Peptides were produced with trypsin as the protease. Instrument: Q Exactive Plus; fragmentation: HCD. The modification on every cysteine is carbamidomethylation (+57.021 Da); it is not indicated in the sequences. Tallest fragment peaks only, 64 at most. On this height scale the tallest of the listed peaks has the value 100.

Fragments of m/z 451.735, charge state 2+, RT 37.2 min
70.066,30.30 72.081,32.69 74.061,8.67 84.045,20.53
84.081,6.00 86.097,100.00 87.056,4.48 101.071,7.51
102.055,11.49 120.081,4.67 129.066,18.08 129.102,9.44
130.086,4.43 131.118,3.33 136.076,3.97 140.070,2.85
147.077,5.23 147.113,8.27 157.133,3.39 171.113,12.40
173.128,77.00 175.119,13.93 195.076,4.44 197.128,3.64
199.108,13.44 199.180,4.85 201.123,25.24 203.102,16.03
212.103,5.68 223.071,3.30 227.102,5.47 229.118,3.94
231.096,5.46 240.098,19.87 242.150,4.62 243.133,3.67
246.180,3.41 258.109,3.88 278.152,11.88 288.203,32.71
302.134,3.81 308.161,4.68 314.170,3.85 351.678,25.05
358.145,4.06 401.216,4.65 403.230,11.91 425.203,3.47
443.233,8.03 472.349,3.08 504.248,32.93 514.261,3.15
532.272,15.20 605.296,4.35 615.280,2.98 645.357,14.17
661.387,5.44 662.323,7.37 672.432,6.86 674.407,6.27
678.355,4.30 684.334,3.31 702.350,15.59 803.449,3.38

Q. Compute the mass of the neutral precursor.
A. 901.455 Da, the result of (m/z minus 1.00728) times 2.

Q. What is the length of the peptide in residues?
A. Residues: 8.

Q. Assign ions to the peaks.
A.
- 147.11: y1 +K
- 278.15: y2 +M
- 504.25: y4 +PE
- 605.30: y5 +T
- 702.35: y6 +P
- 351.68: y6^2+
- 201.12: b2 +SI
- 129.10: y1-18
- 130.09: y1-17
- 684.33: y6-18
- 173.13: a2
- 171.11: internal PT-28
- 199.11: internal PT
- 227.10: internal PE
- 358.15: internal PEM
- 425.20: internal PTPE
- 70.07: immonium P
- 74.06: immonium T
- 84.05: immonium E-18
- 84.08: immonium K-17
- 86.10: immonium L/I
- 102.06: immonium E

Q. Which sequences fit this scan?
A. SIPTPEMK
Assignment confidence: probable

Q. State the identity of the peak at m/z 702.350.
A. m/z 702.350 corresponds to y6, i.e. the last 6 residues (PTPEMK), charge 1+.

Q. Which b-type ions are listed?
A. b2.